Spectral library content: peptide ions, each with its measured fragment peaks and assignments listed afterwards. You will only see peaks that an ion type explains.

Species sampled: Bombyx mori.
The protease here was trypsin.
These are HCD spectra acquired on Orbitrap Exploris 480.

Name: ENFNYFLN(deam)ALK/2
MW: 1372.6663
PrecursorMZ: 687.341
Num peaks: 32
147.113 768 y1
216.098 211 a2
226.083 955 b2-18
227.066 111 b2-17
229.119 109 int(LN(deam))
234.125 211 int(NF-28)
244.093 899 b2
250.119 131 int(NY-28)
260.198 416 y2
261.160 75 int(FL)
262.119 514 int(NF)
278.115 166 int(NY)
283.144 79 int(YF-28)
300.156 368 int(LN(deam)A)
311.140 92 int(YF)
331.236 567 y3
373.149 244 b3-18
374.140 107 b3-17
376.189 225 int(FLN(deam))
391.163 114 b3
413.243 72 int(LN(deam)AL)
446.262 643 y4
487.197 160 b4-18
488.182 100 b4-17
539.248 83 int(YFLN(deam))
559.347 772 y5
650.257 214 b5-18
706.416 999 y6
869.480 726 y7
966.495 181 y8-17
983.523 629 y8
1130.586 313 y9
Chance of being right: 0.99